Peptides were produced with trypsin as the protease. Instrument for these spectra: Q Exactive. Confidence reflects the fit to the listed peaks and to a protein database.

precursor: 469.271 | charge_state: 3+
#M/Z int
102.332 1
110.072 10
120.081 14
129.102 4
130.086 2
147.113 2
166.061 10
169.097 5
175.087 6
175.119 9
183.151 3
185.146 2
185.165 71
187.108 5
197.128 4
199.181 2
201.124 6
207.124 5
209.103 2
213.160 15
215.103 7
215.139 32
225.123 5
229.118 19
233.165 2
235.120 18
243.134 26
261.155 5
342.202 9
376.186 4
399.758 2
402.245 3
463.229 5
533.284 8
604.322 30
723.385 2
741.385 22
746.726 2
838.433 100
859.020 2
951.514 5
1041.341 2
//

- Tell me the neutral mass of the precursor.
  From (m/z − 1.00728) × 3 we get 1404.791 Da.

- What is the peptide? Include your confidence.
  LVELLPHAMNLR 0.99

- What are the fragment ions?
  - 838.433: y7
- 185.165: a2
- 215.139: int(EL-CO)
- 604.322: y5
- 243.134: int(EL)
- 741.385: y6
- 229.118: int(VE)
- 235.120: int(PH)
- 213.160: b2
- 110.072: imm. H
- 175.119: y1
- 342.202: b3
- 533.284: y4
- 201.124: int(VE-CO)
- 951.514: y8
- 207.124: int(PH-CO)
- 225.123: int(EL-H2O)
- 402.245: y3
- 209.103: int(HA)

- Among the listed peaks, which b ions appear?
  b2 and b3.

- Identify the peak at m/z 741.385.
  The peak at m/z 741.385 is assigned to y6, which represents the last 6 residues (HAMNLR), charge 1+.

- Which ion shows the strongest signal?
  m/z 838.433 is identified as y7, representing the last 7 residues (PHAMNLR), charge 1+.